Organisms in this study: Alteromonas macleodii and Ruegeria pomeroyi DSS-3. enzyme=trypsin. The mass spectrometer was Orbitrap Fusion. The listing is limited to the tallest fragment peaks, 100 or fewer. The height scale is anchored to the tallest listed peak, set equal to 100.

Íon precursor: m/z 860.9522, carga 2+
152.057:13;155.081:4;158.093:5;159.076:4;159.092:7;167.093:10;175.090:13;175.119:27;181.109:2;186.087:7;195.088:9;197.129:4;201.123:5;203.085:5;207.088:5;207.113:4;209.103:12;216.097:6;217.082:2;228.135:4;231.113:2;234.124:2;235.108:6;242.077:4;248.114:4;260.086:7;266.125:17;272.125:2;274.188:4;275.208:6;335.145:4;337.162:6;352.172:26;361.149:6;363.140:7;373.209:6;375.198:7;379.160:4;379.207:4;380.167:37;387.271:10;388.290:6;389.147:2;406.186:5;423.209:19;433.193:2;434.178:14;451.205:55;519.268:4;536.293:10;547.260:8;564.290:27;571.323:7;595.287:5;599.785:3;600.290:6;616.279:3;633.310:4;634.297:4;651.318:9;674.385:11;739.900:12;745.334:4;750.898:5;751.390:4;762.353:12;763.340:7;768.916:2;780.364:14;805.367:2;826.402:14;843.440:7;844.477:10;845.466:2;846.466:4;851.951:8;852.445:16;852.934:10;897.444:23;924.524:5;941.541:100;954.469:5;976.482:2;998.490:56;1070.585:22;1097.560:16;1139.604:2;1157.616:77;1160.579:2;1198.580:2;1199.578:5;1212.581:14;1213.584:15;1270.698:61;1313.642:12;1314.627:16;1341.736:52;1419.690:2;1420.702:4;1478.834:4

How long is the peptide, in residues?
Its length is 17 residues.

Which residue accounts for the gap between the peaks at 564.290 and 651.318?
Difference 87.028, in line with serine (S) (residue mass 87.032).

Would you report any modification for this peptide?
No, none.

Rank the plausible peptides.
1. NAGHALSEPGISAELVR [high]

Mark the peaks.
941.541: y9; 1157.616: y11; 1270.698: y12; 451.205: b5; 1341.736: y13; 380.167: b4; 564.290: b6; 175.119: y1; 352.172: a4; 1070.585: y10; 423.209: a5; 266.125: int AGH; 852.445: precursor-NH3 2+; 780.364: b8; 434.178: b5-NH3; 739.900: y14 2+; 762.353: b8-H2O; 209.103: int HA; 674.385: y6; 536.293: a6; 387.271: y3; 167.093: int GH-CO; 651.318: b7; 195.088: int GH; 547.260: b6-NH3; 851.951: precursor-H2O 2+; 363.140: b4-NH3; 186.087: b2; 763.340: b8-NH3; 337.162: int AGHA; 158.093: a2; 201.123: int LS; 159.076: int SA; 633.310: b7-H2O; 634.297: b7-NH3; 155.081: int PG; 274.188: y2; 379.207: int GHAL; 433.193: b5-H2O; 217.082: int SE; 1139.604: y11-H2O; 181.109: int HA-CO